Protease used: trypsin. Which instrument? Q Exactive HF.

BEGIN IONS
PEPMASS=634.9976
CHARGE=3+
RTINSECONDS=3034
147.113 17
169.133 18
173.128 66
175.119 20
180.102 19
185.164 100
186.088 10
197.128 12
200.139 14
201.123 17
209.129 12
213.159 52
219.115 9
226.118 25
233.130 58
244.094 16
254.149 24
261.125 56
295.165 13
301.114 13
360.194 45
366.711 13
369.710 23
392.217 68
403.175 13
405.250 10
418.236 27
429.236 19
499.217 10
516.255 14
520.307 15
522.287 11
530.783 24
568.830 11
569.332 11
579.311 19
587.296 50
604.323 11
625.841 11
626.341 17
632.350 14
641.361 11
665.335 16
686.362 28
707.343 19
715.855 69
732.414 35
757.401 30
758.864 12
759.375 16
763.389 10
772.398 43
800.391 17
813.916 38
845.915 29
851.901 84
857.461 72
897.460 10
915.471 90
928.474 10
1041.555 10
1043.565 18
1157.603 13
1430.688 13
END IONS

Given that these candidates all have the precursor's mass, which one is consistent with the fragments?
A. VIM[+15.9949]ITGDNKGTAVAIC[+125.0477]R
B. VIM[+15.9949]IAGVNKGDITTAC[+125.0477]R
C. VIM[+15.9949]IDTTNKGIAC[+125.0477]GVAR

A, that is, VIM[+15.9949]ITGDNKGTAVAIC[+125.0477]R. b and y ion matches: 17 for A, 8 for B and 7 for C.

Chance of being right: 99%
Identified fragments:
175.119	y1
403.175	y2
516.255	y3
587.296	y4
686.362	y5
757.401	y6
915.471	y8
1043.565	y9
522.287	y9^2+
1157.603	y10
579.311	y10^2+
665.335	y12^2+
715.855	y13^2+
772.398	y14^2+
845.915	y15^2+
213.159	b2
360.194	b3
897.460	y8-H2O
707.343	y13-NH3^2+
763.389	y14-H2O^2+
813.916	y15-CH4SO^2+
185.164	a2
233.130	internal IM[+15.9949]-CO
261.125	internal IM[+15.9949]